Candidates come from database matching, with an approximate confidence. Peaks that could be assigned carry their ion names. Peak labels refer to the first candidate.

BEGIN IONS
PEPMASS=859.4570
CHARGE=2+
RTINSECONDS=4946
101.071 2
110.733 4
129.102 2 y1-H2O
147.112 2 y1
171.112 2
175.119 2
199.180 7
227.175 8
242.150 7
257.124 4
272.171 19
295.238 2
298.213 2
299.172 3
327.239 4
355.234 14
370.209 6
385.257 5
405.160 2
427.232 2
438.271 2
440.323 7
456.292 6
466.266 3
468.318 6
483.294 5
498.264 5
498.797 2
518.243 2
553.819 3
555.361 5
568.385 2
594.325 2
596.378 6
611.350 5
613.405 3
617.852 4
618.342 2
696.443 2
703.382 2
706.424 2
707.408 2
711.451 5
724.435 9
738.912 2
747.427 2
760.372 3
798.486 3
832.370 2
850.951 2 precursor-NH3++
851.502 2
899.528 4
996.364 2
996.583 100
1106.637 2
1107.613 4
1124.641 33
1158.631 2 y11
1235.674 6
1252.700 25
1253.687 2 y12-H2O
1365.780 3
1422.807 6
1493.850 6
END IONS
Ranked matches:
  VSEMIDKLVDVAAAEK	low

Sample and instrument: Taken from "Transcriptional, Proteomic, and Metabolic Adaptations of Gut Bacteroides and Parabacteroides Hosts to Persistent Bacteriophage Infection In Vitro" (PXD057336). The digesting enzyme was trypsin. For these measurements the instrument was Orbitrap Exploris 480 and fragmentation was done by HCD.